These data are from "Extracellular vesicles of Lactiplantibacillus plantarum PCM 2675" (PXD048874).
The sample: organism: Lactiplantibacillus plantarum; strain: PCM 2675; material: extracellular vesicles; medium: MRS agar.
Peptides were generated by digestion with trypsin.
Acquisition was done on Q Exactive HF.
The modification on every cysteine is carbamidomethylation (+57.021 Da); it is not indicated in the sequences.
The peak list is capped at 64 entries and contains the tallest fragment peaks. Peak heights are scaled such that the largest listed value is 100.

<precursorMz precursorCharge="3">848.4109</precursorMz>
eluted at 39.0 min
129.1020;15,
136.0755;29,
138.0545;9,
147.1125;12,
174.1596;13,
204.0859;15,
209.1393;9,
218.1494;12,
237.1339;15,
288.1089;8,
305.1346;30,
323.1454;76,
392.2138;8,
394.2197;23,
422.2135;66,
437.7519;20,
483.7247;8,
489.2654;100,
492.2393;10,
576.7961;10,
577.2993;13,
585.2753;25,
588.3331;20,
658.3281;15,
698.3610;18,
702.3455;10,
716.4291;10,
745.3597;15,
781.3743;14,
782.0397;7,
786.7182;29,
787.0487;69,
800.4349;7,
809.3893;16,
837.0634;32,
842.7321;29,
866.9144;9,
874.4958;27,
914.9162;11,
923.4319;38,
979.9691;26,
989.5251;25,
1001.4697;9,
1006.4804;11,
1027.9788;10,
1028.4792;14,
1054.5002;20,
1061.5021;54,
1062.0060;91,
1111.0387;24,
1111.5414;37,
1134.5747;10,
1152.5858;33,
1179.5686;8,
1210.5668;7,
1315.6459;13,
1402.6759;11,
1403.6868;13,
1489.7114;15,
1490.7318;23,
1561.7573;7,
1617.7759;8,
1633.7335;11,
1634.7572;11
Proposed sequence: GQHVYLNNGASSYYDGTKVPSSAK
Posterior probability: 0.99
Modified residues: none
Chemical formula: C111H167N31O38
Calculated monoisotopic mass: 2542.2088 Da
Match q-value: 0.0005
Fragment ions:
129.1020;15 [y1-H2O],
136.0755;29 [imm Y],
138.0545;9 [unassigned],
147.1125;12 [y1],
174.1596;13 [unassigned],
204.0859;15 [unassigned],
209.1393;9 [HV-CO internal],
218.1494;12 [y2],
237.1339;15 [HV internal],
288.1089;8 [unassigned],
305.1346;30 [b3-H2O],
323.1454;76 [b3],
392.2138;8 [y4],
394.2197;23 [a4],
422.2135;66 [b4],
437.7519;20 [y9++],
483.7247;8 [b9-NH3++],
489.2654;100 [y5],
492.2393;10 [b9++],
576.7961;10 [y11++],
577.2993;13 [y11++ isotope],
585.2753;25 [b5],
588.3331;20 [y6],
658.3281;15 [y12++],
698.3610;18 [b6],
702.3455;10 [unassigned],
716.4291;10 [y7],
745.3597;15 [y14++],
781.3743;14 [unassigned],
782.0397;7 [unassigned],
786.7182;29 [y22+++],
787.0487;69 [y22+++ isotope],
800.4349;7 [unassigned],
809.3893;16 [y16++],
837.0634;32 [unassigned],
842.7321;29 [parent-NH3+++],
866.9144;9 [unassigned],
874.4958;27 [y9],
914.9162;11 [y18-NH3++],
923.4319;38 [y18++],
979.9691;26 [y19++],
989.5251;25 [y10],
1001.4697;9 [unassigned],
1006.4804;11 [unassigned],
1027.9788;10 [b19++],
1028.4792;14 [b19++ isotope],
1054.5002;20 [b10],
1061.5021;54 [y20++],
1062.0060;91 [y20++ isotope],
1111.0387;24 [y21++],
1111.5414;37 [y21++ isotope],
1134.5747;10 [y11-H2O],
1152.5858;33 [y11],
1179.5686;8 [y22++],
1210.5668;7 [b12-H2O],
1315.6459;13 [y12],
1402.6759;11 [y13],
1403.6868;13 [y13 isotope],
1489.7114;15 [y14],
1490.7318;23 [unassigned],
1561.7573;7 [unassigned],
1617.7759;8 [y16],
1633.7335;11 [unassigned],
1634.7572;11 [unassigned]